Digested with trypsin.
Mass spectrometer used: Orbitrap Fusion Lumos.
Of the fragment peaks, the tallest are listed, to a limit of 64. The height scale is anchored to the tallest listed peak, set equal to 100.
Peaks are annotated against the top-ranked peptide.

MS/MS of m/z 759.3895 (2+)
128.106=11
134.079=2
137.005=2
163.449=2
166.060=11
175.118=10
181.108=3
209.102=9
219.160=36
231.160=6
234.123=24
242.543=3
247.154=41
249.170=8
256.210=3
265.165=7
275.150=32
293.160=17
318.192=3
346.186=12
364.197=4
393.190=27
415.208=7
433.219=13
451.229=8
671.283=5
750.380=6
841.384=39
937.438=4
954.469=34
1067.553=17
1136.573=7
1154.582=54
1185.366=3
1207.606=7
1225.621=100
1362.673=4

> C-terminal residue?
R, arginine.

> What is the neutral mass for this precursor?
1516.764 Da, where the mass equals 2 times (m/z − 1.00728).

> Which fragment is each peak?
y1 (175.118), y3 (393.190), y5 (671.283), y7 (841.384), y8 (954.469), y9 (1067.553), y10 (1154.582), y11 (1225.621), y12 (1362.673), b2 (293.160), b3 (364.197), b4 (451.229), y8-NH3 (937.438), y10-H2O (1136.573), y11-H2O (1207.606), b2-H2O (275.150), b3-H2O (346.186), b4-H2O (433.219), a1 (128.106), a2 (265.165), parent-H2O 2+ (750.380), internal-HA-CO (181.108), internal-HA (209.102)

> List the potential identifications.
(+42.01)-IHASILGLYDSMR 85%; or something unlisted 15%

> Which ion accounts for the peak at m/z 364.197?
The ion b3 gives the peak at m/z 364.197; it corresponds to the first 3 residues (IHA), charge 1+.

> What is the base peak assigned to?
Ion: y11. m/z: 1225.621. Corresponds to the last 11 residues (ASILGLYDSMR), charge 1+.

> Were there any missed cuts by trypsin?
No missed sites.